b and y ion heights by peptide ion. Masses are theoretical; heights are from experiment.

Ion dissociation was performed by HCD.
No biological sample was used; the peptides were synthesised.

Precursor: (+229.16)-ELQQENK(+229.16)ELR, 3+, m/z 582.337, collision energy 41
175.119 : 82 = y1
288.203 : 100 = y2
359.213 : 62 = b1
387.755 : 4 = y4^2
417.246 : 6 = y3
444.777 : 21 = y5^2
472.297 : 66 = b2
509.298 : 3 = y6^2
573.327 : 8 = y7^2
600.355 : 55 = b3
637.357 : 13 = y8^2
664.882 : 27 = b7^2
693.899 : 45 = y9^2
728.414 : 19 = b4
729.404 : 68 = b8^2
857.457 : 17 = b5
888.546 : 6 = y5
971.500 : 14 = b6
1017.589 : 6 = y6
1145.648 : 9 = y7
1273.706 : 3 = y8

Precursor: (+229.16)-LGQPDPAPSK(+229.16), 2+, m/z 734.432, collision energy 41
343.254 : 27 = b1
376.276 : 23 = y1
400.276 : 39 = b2
463.308 : 7 = y2
528.334 : 57 = b3
560.361 : 100 = y3
625.387 : 3 = b4
631.398 : 14 = y4
728.450 : 86 = y5
740.414 : 55 = b5
837.467 : 2 = b6
843.477 : 3 = y6
908.504 : 8 = b7
940.530 : 12 = y7
1092.589 : 1 = b9
1125.610 : 2 = y9

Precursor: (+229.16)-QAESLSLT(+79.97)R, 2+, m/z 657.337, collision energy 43
175.119 : 100 = y1
358.229 : 83 = b1
429.266 : 45 = b2
558.308 : 74 = b3
645.341 : 90 = b4
758.425 : 37 = b5
845.457 : 44 = b6

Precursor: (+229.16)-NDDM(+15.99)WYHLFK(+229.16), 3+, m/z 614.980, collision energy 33
344.213 : 2 = b1
376.276 : 28 = y1
387.247 : 36 = y4^2
459.240 : 7 = b2
468.779 : 7 = y5^2
523.344 : 100 = y2
561.819 : 2 = y6^2
574.267 : 24 = b3
604.256 : 27 = b7^2
635.336 : 5 = y7^2
636.428 : 70 = y3
660.798 : 7 = b8^2
692.850 : 1 = y8^2
721.302 : 22 = b4
734.332 : 1 = b9^2
773.487 : 27 = y4
907.382 : 17 = b5
936.550 : 3 = y5
1070.445 : 14 = b6

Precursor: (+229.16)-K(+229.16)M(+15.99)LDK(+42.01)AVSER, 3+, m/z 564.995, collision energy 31
175.119 : 100 = y1
294.218 : 21 = b1^2
304.162 : 4 = y2
367.735 : 12 = b2^2
391.194 : 10 = y3
424.277 : 17 = b3^2
481.791 : 91 = b4^2
490.262 : 9 = y4
561.299 : 22 = y5
566.844 : 34 = b5^2
602.362 : 42 = b6^2
651.896 : 43 = b7^2
695.412 : 23 = b8^2
731.405 : 81 = y6
759.934 : 50 = b9^2
846.432 : 13 = y7
959.516 : 7 = y8

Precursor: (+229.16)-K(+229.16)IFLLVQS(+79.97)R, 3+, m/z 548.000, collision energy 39
175.119 : 18 = y1
294.218 : 38 = b1^2
350.760 : 41 = b2^2
424.294 : 78 = b3^2
480.836 : 90 = b4^2
537.378 : 100 = b5^2
586.912 : 43 = b6^2
587.428 : 25 = b1
650.941 : 7 = b7^2
847.581 : 3 = b3
960.665 : 4 = b4
1073.749 : 5 = b5

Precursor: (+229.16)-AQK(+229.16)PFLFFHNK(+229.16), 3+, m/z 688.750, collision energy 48
301.207 : 74 = b1
314.192 : 15 = y3^2
376.276 : 56 = y1
393.766 : 34 = b3^2
429.266 : 63 = b2
442.292 : 6 = b4^2
490.319 : 100 = y2
515.826 : 57 = b5^2
572.368 : 26 = b6^2
627.378 : 37 = y3
645.902 : 8 = b7^2
719.437 : 3 = b8^2
774.446 : 13 = y4
786.524 : 19 = b3
921.514 : 9 = y5
1030.645 : 8 = b5
1034.599 : 3 = y6
1278.720 : 5 = y8

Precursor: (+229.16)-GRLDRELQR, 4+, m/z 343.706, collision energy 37
175.119 : 93 = y1
222.150 : 31 = b2^2
276.506 : 17 = b5^3
278.692 : 5 = b3^2
287.192 : 20 = b1
303.178 : 61 = y2
319.521 : 10 = b6^3
336.206 : 100 = b4^2
351.206 : 40 = y5^2
399.902 : 10 = b8^3
408.720 : 28 = y6^2
416.262 : 52 = y3
465.262 : 36 = y7^2
545.304 : 39 = y4
599.349 : 4 = b8^2
671.404 : 13 = b4

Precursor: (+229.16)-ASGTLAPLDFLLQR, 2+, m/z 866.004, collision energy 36
175.119 : 55 = y1
301.207 : 41 = b1
303.178 : 11 = y2
388.239 : 17 = b2
416.262 : 9 = y3
445.261 : 26 = b3
529.346 : 5 = y4
546.308 : 61 = b4
659.393 : 67 = b5
676.414 : 97 = y5
730.430 : 100 = b6
791.441 : 7 = y6
827.482 : 2 = b7

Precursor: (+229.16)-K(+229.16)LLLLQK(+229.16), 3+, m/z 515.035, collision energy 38
294.218 : 18 = b1^2
309.213 : 3 = y3^2
350.760 : 50 = b2^2
376.276 : 45 = y1
407.302 : 100 = b3^2
463.844 : 79 = b4^2
504.334 : 49 = y2
520.386 : 34 = b5^2
584.415 : 11 = b6^2
587.428 : 6 = b1
617.418 : 43 = y3
700.512 : 5 = b2
730.502 : 23 = y4
813.596 : 8 = b3
843.586 : 8 = y5
926.680 : 7 = b4
1039.764 : 4 = b5

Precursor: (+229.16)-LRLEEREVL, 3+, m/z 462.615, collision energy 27
132.102 : 100 = y1
231.170 : 12 = y2
250.181 : 73 = b2^2
306.723 : 12 = b3^2
371.245 : 85 = b4^2
435.766 : 42 = b5^2
513.817 : 15 = b6^2
516.314 : 35 = y4
522.296 : 12 = y8^2
645.357 : 54 = y5
774.399 : 15 = y6
887.483 : 23 = y7

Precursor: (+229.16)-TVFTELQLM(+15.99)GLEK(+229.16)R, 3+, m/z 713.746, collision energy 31
175.119 : 33 = y1
266.692 : 100 = y2^2
331.218 : 44 = b1
416.266 : 22 = y5^2
430.286 : 33 = b2
577.355 : 22 = b3
666.897 : 33 = y9^2
678.402 : 56 = b4
781.942 : 11 = y11^2
807.445 : 78 = b5
831.525 : 22 = y5
855.477 : 33 = y12^2
905.011 : 22 = y13^2
920.529 : 22 = b6
983.060 : 22 = b13^2
1048.588 : 33 = b7
1161.672 : 11 = b8